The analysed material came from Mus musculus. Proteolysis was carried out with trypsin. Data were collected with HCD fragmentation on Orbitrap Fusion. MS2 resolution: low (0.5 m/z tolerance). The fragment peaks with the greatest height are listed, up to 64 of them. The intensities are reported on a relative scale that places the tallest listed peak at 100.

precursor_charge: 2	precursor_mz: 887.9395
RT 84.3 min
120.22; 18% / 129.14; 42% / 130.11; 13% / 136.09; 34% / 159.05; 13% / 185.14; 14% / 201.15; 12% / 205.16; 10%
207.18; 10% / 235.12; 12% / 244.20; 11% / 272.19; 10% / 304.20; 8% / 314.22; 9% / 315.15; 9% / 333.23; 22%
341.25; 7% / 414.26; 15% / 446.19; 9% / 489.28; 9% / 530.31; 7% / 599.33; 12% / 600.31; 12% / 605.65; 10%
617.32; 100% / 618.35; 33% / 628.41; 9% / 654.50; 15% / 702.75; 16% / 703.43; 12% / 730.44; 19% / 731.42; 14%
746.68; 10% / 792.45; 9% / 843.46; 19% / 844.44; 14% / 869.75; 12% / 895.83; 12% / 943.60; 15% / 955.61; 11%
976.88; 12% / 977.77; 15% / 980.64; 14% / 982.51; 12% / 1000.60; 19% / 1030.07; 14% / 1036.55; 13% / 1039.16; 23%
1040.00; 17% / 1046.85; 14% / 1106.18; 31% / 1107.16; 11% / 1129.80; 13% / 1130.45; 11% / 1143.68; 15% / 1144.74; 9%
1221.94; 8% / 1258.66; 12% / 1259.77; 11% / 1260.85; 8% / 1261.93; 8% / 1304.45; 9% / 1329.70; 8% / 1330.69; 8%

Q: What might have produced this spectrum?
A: GFQLADGGWLIPSNDGK 0.99

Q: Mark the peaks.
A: 120.22 [imm F] | 129.14 [y1-18] | 159.05 [imm W] | 205.16 [b2] | 333.23 [b3] | 446.19 [b4] | 489.28 [a5] | 599.33 [y6-18] | 600.31 [y6-17] | 617.32 [y6] | 618.35 [y6 iso1] | 730.44 [y7] | 843.46 [y8] | 1143.68 [y11] | 1144.74 [y11 iso1] | 1258.66 [y12] | 1259.77 [y12 iso1] | 1329.70 [y13] | 1330.69 [y13 iso1]

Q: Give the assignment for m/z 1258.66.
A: Ion: y12. m/z: 1258.66. Corresponds to the last 12 residues (DGGWLIPSNDGK), charge 1+.

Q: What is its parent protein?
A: Breast cancer type 2 susceptibility protein homolog (Brca2, P97929), residues 2499 to 2515.

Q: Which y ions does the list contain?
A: y6, y7, y8, y11, y12 and y13.

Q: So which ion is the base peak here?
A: For m/z 617.32, the assignment is y6: the last 6 residues (PSNDGK), charge 1+.